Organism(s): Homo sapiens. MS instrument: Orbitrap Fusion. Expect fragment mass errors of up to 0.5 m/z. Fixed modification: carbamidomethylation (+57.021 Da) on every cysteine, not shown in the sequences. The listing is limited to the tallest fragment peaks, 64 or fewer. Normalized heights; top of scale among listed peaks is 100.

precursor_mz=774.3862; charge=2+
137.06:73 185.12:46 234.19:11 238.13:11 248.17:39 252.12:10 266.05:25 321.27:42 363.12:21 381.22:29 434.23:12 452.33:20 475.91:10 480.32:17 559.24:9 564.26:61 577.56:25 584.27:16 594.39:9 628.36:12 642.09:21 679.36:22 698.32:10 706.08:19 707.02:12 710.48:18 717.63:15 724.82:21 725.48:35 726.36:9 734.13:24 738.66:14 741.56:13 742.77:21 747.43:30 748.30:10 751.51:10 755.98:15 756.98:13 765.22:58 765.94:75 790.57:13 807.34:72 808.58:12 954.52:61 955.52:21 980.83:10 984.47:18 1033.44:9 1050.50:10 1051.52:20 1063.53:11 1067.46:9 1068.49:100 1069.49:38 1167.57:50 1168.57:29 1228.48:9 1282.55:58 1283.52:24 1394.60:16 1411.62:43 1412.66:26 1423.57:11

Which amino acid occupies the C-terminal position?
It is arginine (R).

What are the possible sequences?
K[+8.0142]EDVNFQDNEK[+8.0142]R[+10.0083] [99%]

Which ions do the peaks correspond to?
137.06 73 ?
185.12 46 y1
234.19 11 ?
238.13 11 a2
248.17 39 b2-H2O
252.12 10 ?
266.05 25 b2
321.27 42 y2
363.12 21 b3-H2O
381.22 29 b3
434.23 12 ?
452.33 20 a4
475.91 10 ?
480.32 17 b4
559.24 9 ?
564.26 61 y4
577.56 25 ?
584.27 16 y9 2+
594.39 9 b5
628.36 12 ?
642.09 21 ?
679.36 22 y5
698.32 10 ?
706.08 19 ?
707.02 12 ?
710.48 18 ?
717.63 15 ?
724.82 21 ?
725.48 35 ?
726.36 9 ?
734.13 24 ?
738.66 14 ?
741.56 13 ?
742.77 21 ?
747.43 30 ?
748.30 10 ?
751.51 10 ?
755.98 15 ?
756.98 13 ?
765.22 58 parent-H2O 2+
765.94 75 ?
790.57 13 ?
807.34 72 y6
808.58 12 ?
954.52 61 y7
955.52 21 y7 13C
980.83 10 ?
984.47 18 b8
1033.44 9 ?
1050.50 10 y8-H2O
1051.52 20 ?
1063.53 11 ?
1067.46 9 ?
1068.49 100 y8
1069.49 38 y8 13C
1167.57 50 y9
1168.57 29 y9 13C
1228.48 9 ?
1282.55 58 y10
1283.52 24 y10 13C
1394.60 16 y11-NH3
1411.62 43 y11
1412.66 26 y11 13C
1423.57 11 ?